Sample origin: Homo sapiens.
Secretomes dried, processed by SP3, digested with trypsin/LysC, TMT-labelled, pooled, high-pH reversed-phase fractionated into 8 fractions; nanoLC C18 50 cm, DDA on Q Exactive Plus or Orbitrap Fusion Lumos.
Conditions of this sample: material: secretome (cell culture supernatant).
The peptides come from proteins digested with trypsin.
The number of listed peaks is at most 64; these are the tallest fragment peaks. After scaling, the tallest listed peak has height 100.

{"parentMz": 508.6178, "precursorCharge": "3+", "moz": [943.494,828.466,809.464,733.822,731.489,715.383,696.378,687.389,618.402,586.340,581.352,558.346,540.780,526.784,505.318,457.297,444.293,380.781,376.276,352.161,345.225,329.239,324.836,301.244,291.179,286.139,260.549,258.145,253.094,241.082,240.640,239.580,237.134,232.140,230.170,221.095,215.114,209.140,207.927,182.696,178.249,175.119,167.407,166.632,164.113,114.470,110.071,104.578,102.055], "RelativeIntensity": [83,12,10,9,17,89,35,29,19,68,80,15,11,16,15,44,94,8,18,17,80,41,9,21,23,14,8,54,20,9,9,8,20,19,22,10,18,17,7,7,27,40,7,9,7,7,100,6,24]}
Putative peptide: [TMT6plex]-VQEEIDHVIGR (prob. 99%)
Modifications: a TMT 6/10/11-plex tag on the N-terminus | Elemental formula: C63[13C]4H111N18[15N]O21 | Monoisotopic mass: 1522.8306 Da | Error: +0.6 ppm | Bond coverage: 10 of 10 | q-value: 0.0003 | Protein match: Cytochrome P450 2C8 (CYP2C8, P10632) | Location: 323-333 | Measured neutral mass: 1522.832 Da | Order not shown by the fragments: none
Peaks accounted for: 175.119 -> y1; 232.140 -> y2; 345.225 -> y3; 444.293 -> y4; 581.352 -> y5; 291.179 -> y5^2+; 696.378 -> y6; 809.464 -> y7; 329.239 -> b1; 457.297 -> b2; 586.340 -> b3; 715.383 -> b4; 828.466 -> b5; 943.494 -> b6; 540.780 -> b7^2+; 215.114 -> y2-17; 301.244 -> a1; 558.346 -> a3; 687.389 -> a4; 209.140 -> internal-HV-28; 237.134 -> internal-HV; 253.094 -> internal-DH; 352.161 -> internal-DHV; 102.055 -> E immonium; 110.071 -> H immonium; 230.170 -> tag ion